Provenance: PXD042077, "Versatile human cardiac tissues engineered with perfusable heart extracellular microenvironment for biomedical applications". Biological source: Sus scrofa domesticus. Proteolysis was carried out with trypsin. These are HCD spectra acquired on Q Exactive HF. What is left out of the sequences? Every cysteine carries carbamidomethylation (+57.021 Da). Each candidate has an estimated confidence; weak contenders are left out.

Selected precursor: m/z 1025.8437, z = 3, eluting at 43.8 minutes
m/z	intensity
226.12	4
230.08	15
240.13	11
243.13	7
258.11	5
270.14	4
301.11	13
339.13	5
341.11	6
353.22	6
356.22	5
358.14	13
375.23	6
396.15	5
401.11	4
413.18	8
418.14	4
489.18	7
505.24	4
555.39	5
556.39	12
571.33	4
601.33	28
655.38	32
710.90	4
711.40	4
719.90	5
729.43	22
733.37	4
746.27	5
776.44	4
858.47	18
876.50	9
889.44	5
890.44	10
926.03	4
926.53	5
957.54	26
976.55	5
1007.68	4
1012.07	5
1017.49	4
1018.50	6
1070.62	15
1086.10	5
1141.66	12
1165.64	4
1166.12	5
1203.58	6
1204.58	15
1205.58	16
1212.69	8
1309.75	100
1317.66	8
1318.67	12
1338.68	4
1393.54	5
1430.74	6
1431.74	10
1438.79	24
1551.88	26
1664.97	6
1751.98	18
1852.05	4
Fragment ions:
b2: 230.08
PAA internal: 240.13
LE internal: 243.13
QE internal: 258.11
b3: 301.11
b4-NH3: 341.11
PAAI internal: 353.22
ILE internal: 356.22
b4: 358.14
y3: 375.23
QEC internal: 418.14
b5: 489.18
y10^2: 571.33
y5: 601.33
y12^2: 655.38
y13-H2O^2: 710.90
y13-H2O^2 13C: 711.40
y13^2: 719.90
y6: 729.43
b7: 746.27
y14^2: 776.44
y7: 858.47
y16^2: 876.50
y17^2: 926.03
y17^2 13C: 926.53
y8: 957.54
y18^2: 976.55
y19^2: 1012.07
y9: 1070.62
y10: 1141.66
y11: 1212.69
y12: 1309.75
b13-H2O: 1393.54
y13: 1438.79
y14: 1551.88
y16: 1751.98
Call: NDAGMQECFATVSILEPAAIVEKPESIR (high, 99%)
PTMs: only the fixed ones | Monoisotopic mass: 3074.5053 Da | Explained intensity: 72% | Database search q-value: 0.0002 | Protein's organism: Sus scrofa | Residues the ladder does not order: N1-D2, Q6-E7, C8-F9, S13-I14, P24-E25, S26-R28